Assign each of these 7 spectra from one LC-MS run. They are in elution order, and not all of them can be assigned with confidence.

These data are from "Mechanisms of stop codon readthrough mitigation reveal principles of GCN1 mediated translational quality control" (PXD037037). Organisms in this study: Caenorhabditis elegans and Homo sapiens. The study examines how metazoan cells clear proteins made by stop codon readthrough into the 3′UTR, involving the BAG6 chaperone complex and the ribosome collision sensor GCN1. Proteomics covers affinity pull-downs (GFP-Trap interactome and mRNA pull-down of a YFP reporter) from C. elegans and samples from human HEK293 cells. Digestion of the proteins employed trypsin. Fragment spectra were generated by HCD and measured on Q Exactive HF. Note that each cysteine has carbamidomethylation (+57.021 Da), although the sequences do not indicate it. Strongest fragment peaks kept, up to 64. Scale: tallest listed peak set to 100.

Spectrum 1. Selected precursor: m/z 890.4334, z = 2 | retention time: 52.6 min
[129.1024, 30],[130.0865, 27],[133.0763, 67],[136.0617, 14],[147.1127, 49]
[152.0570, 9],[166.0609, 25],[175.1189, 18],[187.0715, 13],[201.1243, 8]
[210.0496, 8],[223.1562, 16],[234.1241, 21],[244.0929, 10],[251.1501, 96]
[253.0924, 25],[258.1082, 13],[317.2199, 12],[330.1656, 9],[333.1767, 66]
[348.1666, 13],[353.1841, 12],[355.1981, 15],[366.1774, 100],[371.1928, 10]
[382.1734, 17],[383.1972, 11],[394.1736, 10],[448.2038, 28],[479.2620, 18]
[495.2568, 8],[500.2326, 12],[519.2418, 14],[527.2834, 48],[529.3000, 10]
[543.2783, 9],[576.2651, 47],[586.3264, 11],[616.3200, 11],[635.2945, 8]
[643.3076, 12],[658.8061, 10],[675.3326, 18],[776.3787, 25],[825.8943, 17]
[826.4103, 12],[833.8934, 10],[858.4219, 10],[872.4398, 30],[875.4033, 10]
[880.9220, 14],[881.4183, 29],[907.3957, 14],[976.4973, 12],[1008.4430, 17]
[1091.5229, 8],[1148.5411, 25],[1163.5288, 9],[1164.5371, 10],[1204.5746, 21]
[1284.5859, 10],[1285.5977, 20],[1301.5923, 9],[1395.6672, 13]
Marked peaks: y1 = 147.1127, y3 = 333.1767, y4 = 448.2038, y5 = 519.2418, y6 = 576.2651, y7 = 675.3326, y8 = 776.3787, y10 = 976.4973, y11 = 1091.5229, y12 = 1148.5411, y13 = 1301.5923, y16²⁺ = 833.8934, b2 = 251.1501, b3 = 366.1774, b4 = 479.2620, y1-H2O = 129.1024, y1-NH3 = 130.0865, y9-NH3 = 872.4398, b3-H2O = 348.1666, a2 = 223.1562, precursor-H2O²⁺ = 881.4183, internal-AD = 187.0715, internal-SI = 201.1243, internal-GAD = 244.0929, internal-HD = 253.0924, internal-DLH(ox) = 382.1734
Putative peptide: LHDLH(ox)GDSITVGADGEK
ID confidence: weak
Lower-ranked matches: none

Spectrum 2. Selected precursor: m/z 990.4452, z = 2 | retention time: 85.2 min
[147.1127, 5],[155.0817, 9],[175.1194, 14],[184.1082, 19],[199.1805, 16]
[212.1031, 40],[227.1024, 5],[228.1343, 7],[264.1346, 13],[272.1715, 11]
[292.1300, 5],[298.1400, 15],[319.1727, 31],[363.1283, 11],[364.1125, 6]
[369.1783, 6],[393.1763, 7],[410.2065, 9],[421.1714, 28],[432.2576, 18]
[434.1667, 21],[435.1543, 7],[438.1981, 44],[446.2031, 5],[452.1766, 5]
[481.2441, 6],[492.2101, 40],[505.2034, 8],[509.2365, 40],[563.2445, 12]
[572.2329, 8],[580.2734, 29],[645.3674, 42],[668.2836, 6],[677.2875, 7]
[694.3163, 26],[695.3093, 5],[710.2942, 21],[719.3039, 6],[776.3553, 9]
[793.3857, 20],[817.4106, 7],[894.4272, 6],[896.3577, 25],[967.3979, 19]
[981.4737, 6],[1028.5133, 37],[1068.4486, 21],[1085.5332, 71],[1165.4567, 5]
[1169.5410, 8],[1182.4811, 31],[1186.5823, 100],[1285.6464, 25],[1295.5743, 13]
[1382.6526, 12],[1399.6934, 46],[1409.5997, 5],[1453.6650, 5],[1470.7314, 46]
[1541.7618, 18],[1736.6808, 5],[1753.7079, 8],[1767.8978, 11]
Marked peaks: -
Putative peptide: no confident match

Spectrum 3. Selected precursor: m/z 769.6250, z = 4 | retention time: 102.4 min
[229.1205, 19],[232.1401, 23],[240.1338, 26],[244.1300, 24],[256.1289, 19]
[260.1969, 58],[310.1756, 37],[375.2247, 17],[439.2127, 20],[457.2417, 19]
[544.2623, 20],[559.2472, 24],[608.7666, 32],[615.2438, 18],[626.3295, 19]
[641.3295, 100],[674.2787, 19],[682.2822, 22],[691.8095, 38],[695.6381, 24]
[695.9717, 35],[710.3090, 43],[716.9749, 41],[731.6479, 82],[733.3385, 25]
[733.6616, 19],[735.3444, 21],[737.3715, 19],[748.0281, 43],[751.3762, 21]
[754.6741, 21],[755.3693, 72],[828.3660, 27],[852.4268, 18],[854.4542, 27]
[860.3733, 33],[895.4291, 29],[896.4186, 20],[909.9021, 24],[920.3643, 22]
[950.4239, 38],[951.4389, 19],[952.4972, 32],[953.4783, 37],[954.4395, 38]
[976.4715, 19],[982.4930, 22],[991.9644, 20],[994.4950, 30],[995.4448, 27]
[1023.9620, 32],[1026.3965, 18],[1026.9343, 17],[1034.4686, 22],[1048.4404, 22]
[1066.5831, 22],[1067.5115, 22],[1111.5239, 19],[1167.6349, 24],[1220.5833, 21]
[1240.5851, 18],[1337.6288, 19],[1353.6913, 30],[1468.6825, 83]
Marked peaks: y2 = 310.1756, y3 = 457.2417, y5 = 641.3295, y6 = 755.3693, y7 = 854.4542, y8 = 982.4930, y9 = 1111.5239, y10 = 1240.5851, y12 = 1468.6825, b3 = 244.1300, b9 = 895.4291, b10 = 994.4950, y6-H2O = 737.3715, b9-H2O²⁺ = 439.2127, b10-H2O = 976.4715, internal-PMEEQ = 615.2438
Putative peptide: AATLDAHSQVLDEQKPMEEQVNPSFYK
ID confidence: strong
Lower-ranked matches: none
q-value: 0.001

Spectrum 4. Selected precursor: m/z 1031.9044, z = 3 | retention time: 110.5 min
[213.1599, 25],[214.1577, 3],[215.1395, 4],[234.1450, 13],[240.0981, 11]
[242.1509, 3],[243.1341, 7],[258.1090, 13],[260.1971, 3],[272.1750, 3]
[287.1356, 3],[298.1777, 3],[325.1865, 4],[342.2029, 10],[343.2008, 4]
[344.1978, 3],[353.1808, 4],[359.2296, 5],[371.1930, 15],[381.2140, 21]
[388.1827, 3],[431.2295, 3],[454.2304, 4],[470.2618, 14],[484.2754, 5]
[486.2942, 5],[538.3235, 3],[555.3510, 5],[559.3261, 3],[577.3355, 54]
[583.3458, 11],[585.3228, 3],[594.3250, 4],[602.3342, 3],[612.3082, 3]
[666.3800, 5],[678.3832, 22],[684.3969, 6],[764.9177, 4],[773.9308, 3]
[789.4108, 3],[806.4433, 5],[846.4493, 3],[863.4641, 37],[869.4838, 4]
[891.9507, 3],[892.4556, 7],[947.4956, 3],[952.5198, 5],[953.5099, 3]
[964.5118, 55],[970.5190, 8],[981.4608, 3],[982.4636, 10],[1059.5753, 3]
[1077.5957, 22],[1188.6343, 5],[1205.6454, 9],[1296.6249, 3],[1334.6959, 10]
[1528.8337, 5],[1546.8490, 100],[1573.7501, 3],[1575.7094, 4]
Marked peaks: -
Putative peptide: no reliable match

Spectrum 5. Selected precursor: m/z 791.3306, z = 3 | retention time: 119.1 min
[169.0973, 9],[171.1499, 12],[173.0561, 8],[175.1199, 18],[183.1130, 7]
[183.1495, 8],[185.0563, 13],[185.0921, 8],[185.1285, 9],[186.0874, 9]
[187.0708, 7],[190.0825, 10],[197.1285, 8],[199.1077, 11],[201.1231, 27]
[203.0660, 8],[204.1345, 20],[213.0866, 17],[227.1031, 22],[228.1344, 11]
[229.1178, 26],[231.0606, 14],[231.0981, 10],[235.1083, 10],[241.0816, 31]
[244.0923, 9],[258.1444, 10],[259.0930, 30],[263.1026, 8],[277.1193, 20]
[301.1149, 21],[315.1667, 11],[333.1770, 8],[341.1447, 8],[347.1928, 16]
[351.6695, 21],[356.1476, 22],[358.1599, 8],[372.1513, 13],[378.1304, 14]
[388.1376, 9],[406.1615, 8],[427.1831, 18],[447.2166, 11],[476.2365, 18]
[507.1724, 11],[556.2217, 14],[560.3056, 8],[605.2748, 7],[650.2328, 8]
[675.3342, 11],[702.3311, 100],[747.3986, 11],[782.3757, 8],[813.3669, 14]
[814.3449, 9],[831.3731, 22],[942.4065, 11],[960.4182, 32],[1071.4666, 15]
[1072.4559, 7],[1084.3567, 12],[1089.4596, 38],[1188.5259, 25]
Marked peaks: y3 = 347.1928, y4 = 476.2365, y5 = 605.2748, y6 = 702.3311, y6²⁺ = 351.6695, y7 = 831.3731, y8 = 960.4182, y9 = 1089.4596, y10 = 1188.5259, b2 = 231.0606, b3 = 378.1304, b4 = 507.1724, y2-H2O = 258.1444, y7-H2O = 813.3669, y7-NH3 = 814.3449, y8-H2O = 942.4065, a2 = 203.0660, internal-EP-CO = 199.1077, internal-VE-CO = 201.1231, internal-EP = 227.1031, internal-VE = 229.1178, internal-EE-CO = 231.0981, internal-DF-CO = 235.1083, internal-EE-H2O = 241.0816, internal-EE = 259.0930, internal-DF = 263.1026, internal-FE = 277.1193, internal-EEP = 356.1476, internal-VEE = 358.1599, internal-EEE = 388.1376, internal-FEE = 406.1615, internal-PEEA = 427.1831, internal-PEEAE = 556.2217
Putative peptide: DDFEEEDFGVVEEEPEEAEK selected as M+1
ID confidence: very strong
Lower-ranked matches: none
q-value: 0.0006

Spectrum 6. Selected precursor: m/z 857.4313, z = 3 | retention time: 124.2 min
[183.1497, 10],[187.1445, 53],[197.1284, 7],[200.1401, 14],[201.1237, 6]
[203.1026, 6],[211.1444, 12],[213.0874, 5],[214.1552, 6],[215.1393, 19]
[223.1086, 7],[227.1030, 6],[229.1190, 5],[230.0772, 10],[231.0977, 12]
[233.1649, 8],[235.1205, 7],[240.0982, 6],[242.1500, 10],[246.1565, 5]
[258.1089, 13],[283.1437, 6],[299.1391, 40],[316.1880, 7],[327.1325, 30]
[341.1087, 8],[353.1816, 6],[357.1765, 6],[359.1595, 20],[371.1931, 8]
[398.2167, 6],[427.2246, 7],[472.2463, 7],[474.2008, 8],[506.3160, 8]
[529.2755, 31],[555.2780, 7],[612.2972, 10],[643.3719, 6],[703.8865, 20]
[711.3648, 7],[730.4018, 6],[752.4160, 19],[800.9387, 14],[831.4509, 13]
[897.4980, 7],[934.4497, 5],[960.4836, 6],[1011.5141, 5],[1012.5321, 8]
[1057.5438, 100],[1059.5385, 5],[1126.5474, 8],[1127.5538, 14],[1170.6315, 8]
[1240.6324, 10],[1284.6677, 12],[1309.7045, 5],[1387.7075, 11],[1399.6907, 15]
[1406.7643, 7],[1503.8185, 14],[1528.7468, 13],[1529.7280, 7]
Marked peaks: y2 = 246.1565, y4 = 506.3160, y5 = 643.3719, y6 = 730.4018, y7 = 831.4509, y8 = 960.4836, y9 = 1057.5438, y9²⁺ = 529.2755, y10 = 1170.6315, y11 = 1284.6677, y12 = 1399.6907, y13 = 1528.7468, b2 = 215.1393, b3 = 316.1880, y16-NH3²⁺ = 934.4497, b2-H2O = 197.1284, b4-H2O = 427.2246, b5-H2O = 555.2780, a2 = 187.1445, internal-IP-CO = 183.1497, internal-EV-CO = 201.1237, internal-TE-CO = 203.1026, internal-IP = 211.1444, internal-TE-H2O = 213.0874, internal-QI-CO = 214.1552, internal-PE = 227.1030, internal-EV = 229.1190, internal-N(deam)N = 230.0772, internal-TE = 231.0977, internal-EQ-H2O = 240.0982, internal-QI = 242.1500, internal-EQ = 258.1089, internal-EQI-H2O = 353.1816, internal-QEV = 357.1765, internal-TEQ = 359.1595, internal-EQI = 371.1931, internal-HFL = 398.2167
Putative peptide: TITEQIQEVEN(deam)NIPETSHFLAR
ID confidence: strong
Lower-ranked matches: TITEQIQEVENN(deam)IPETSHFLAR [very weak]
Positional isomers that this scan does not fully resolve.
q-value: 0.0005

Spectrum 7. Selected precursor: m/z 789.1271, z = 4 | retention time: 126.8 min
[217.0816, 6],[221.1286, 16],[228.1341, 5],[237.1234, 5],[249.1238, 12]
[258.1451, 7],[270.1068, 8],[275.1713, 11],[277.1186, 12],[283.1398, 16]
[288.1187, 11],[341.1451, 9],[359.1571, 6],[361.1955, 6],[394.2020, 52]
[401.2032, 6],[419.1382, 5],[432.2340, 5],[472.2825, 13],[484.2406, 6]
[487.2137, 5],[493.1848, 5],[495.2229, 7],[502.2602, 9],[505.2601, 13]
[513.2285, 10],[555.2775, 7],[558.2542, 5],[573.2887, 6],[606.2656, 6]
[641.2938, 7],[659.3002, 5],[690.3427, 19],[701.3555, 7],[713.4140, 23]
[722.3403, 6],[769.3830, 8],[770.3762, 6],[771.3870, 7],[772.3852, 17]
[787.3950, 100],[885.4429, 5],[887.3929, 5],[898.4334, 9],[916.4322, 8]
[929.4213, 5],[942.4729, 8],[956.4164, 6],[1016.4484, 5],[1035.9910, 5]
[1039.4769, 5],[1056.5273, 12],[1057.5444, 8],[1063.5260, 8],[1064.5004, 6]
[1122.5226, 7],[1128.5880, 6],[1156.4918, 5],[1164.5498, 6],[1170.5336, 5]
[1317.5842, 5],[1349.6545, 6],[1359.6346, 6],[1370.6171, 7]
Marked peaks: y2 = 275.1713, y4 = 505.2601, y6 = 690.3427, y7 = 787.3950, y7²⁺ = 394.2020, y8 = 916.4322, y9 = 1063.5260, y10 = 1164.5498, b4 = 401.2032, b5 = 502.2602, b6 = 573.2887, b7 = 701.3555, b8 = 772.3852, b17²⁺ = 887.3929, y2-NH3 = 258.1451, y7-H2O = 769.3830, y7-NH3 = 770.3762, y8-H2O = 898.4334, y17-H2O²⁺ = 942.4729, b5-H2O = 484.2406, b6-H2O = 555.2775, b18-NH3²⁺ = 929.4213, b20-H2O²⁺ = 1035.9910, internal-DT = 217.0816, internal-TF-CO = 221.1286, internal-TF = 249.1238, internal-ADT-H2O = 270.1068, internal-FE = 277.1186, internal-PGQ = 283.1398, internal-ADT = 288.1187, internal-QTE-H2O = 341.1451, internal-QTE = 359.1571, internal-QTEQ = 487.2137, internal-PGQTE = 513.2285, internal-PGQTEQ = 641.2938
Putative peptide: TIADTAQAESDFVHTEGTITFEPGQTEQK selected as M+2
ID confidence: strong
Lower-ranked matches: none
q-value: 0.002